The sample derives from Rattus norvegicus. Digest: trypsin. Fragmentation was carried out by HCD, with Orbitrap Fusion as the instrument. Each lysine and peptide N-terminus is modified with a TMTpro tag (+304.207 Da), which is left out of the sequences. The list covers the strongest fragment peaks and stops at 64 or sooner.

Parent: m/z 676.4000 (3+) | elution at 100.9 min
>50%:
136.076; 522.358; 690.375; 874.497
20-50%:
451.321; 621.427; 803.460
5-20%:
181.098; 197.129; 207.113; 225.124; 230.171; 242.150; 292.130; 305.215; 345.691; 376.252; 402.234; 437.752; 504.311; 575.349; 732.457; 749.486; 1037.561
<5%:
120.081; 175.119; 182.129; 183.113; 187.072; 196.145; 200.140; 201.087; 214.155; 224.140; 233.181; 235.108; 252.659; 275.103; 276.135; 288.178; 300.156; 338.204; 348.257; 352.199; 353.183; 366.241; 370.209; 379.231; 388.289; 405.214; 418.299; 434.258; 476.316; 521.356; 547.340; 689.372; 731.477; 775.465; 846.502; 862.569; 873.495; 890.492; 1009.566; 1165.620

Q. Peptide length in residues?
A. 13 residues in total.

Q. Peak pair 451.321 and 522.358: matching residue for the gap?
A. The match is alanine (A): gap 71.037, residue mass 71.037.

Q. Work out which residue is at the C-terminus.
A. K (lysine).

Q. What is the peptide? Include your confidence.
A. AQADLAYQLQVAK [99%]

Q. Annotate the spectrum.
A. 451.321 (y1+ +K), 522.358 (y2+ +A), 621.427 (y3+ +V), 749.486 (y4+ +Q), 862.569 (y5+ +L), 376.252 (b1+ +A), 504.311 (b2+ +Q), 575.349 (b3+ +A), 690.375 (b4+ +D), 803.460 (b5+ +L), 874.497 (b6+ +A), 1037.561 (b7+ +Y), 1165.620 (b8+ +Q), 731.477 (y4-H2O+), 732.457 (y4-NH3+), 348.257 (a1+), 476.316 (a2+), 775.465 (a5+), 846.502 (a6+), 1009.566 (a7+), 187.072 (int(AD)), 207.113 (int(AY-CO)), 214.155 (int(QL-CO)), 235.108 (int(AY)), 242.150 (int(QL)), 292.130 (int(YQ)), 300.156 (int(ADL)), 370.209 (int(QLQ)), 405.214 (int(YQL)), 136.076 (imm Y), 305.215 (cleaved tag)